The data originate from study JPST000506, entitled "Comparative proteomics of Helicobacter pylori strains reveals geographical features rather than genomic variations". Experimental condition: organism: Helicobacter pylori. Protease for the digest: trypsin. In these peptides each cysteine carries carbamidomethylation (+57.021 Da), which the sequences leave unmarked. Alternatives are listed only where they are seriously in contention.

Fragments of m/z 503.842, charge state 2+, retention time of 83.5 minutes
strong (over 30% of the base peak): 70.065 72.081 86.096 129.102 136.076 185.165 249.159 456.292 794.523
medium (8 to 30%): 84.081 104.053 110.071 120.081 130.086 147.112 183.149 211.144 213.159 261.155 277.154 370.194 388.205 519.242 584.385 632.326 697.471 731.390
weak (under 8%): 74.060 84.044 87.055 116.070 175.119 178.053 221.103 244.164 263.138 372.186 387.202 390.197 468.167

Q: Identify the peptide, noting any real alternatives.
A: VLPLKPALR (secure)

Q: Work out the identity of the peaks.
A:
86.096	L/I immonium
72.081	V immonium
456.292	y4
185.165	a2
70.065	P immonium
794.523	y7
584.385	y5
183.149	int(LP-CO)
84.081	K-NH3 immonium
213.159	b2
211.144	int(LP)
697.471	y6
175.119	y1
Probable second peptide in the scan: YLVIEENK/2 at m/z 504.27, with y1 147.112, y2 261.155, b2 277.154, y3 390.197, y4 519.242, y5 632.326, y6 731.390